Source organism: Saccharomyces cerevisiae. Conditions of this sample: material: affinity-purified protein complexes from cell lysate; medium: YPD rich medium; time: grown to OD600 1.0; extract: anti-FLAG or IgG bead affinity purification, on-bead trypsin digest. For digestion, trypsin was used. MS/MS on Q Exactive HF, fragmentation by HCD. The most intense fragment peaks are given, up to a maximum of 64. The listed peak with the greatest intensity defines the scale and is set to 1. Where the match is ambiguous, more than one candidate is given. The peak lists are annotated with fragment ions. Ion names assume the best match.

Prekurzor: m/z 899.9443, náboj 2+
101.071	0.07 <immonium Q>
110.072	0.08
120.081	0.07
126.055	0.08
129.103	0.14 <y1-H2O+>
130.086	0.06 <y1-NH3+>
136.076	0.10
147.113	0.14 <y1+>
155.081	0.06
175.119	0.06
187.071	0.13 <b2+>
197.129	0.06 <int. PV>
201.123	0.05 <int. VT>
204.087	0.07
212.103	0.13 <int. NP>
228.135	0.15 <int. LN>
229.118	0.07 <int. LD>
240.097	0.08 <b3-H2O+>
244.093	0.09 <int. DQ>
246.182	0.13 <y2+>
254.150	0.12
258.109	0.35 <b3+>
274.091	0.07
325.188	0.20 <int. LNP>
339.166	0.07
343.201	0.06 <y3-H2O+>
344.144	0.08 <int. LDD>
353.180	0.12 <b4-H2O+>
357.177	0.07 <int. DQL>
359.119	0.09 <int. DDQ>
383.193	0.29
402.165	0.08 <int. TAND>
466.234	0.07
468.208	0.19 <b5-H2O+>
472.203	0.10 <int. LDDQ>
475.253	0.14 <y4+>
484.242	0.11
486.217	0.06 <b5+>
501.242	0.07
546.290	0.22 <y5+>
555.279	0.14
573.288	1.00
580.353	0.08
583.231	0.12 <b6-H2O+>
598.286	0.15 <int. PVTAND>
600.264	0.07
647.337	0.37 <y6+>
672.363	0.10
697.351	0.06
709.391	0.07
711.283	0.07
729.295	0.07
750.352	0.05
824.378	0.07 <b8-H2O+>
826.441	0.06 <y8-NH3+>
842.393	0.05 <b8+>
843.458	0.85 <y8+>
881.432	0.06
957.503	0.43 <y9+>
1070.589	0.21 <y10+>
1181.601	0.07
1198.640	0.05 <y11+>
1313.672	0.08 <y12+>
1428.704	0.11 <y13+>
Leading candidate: EGALDDQLNPVTANDVK [near certain]
Mods: none
Calculated monoisotopic mass: 1797.8745 Da
Error: -0.2 ppm
Intensity explained: 64%
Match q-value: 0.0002
Species: Saccharomyces cerevisiae
Termini: one end was not made by the enzyme